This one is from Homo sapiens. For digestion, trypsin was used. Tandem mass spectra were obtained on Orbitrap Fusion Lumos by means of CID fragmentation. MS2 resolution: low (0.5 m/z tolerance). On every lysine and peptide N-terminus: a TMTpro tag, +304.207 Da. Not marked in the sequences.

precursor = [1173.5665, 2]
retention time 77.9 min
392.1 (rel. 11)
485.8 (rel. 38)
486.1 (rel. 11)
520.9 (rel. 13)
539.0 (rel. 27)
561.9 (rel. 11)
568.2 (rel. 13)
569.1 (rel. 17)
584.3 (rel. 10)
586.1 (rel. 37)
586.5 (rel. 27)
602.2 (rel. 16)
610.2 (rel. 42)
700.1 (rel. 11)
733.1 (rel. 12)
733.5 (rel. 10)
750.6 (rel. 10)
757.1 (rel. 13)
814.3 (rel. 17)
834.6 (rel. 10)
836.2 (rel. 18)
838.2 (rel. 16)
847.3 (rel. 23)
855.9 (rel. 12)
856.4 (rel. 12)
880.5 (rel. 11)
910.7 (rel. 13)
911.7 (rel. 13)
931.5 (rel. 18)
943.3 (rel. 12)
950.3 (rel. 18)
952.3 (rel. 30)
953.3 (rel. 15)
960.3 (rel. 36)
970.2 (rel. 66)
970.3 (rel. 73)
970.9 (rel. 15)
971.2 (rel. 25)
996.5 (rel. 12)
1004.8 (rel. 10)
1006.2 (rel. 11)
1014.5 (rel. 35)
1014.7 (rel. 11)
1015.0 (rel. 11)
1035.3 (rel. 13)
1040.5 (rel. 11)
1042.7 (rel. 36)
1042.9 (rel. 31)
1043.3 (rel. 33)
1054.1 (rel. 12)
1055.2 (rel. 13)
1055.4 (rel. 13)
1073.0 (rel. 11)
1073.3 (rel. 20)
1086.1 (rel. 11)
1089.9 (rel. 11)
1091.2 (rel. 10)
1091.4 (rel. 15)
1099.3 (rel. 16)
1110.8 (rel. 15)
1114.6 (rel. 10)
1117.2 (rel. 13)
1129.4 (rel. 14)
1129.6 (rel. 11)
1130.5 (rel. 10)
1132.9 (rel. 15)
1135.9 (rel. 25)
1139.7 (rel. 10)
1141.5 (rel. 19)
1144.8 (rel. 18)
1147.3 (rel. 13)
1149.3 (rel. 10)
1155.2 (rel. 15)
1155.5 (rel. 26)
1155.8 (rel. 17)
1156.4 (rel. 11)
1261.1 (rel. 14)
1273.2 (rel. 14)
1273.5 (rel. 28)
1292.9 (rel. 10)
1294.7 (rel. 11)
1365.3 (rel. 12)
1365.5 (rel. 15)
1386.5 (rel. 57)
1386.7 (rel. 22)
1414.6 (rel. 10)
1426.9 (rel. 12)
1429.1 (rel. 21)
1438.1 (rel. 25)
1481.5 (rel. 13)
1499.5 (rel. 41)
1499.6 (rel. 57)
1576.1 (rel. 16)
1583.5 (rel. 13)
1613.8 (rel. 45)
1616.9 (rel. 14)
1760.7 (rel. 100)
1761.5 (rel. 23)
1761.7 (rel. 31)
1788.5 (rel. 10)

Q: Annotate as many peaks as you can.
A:
392.1,a1
569.1,y5-NH3
586.1,y5
733.1,y6
847.3,y7
960.3,y8
1055.4,y9-H2O
1073.3,y9
1273.5,b8
1365.5,y11
1386.5,b9
1481.5,b10-H2O
1499.6,b10
1583.5,y13
1613.8,b11
1760.7,b12

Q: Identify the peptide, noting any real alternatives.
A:
  DQQSAFYEILNM(+15.99)PNLNE	very high